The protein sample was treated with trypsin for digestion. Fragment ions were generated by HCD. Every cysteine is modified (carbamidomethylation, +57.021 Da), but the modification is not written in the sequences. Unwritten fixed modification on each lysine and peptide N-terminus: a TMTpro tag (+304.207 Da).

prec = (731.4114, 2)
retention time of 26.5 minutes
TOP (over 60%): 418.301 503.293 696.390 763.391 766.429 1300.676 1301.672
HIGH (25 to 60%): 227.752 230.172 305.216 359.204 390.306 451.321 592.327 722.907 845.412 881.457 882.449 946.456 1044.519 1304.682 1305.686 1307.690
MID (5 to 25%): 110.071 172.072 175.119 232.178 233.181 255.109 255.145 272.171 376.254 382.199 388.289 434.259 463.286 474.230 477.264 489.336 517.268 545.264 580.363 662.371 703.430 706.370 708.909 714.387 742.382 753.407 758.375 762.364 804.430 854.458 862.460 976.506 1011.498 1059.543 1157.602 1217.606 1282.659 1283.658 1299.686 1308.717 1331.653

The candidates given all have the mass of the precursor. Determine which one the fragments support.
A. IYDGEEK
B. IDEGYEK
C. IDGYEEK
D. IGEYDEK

A
b and y ions matched: 10 for A, 7 for B, 7 for C and 6 for D.

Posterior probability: 99%
Fragment annotation: b1 418.301; y4 766.429; b3 696.390; cleaved tag 305.216; y1 451.321; y6 1044.519; a1 390.306; y5 881.457; b5 882.449; y2 580.363; b6 1011.498; b4 753.407; a5 854.458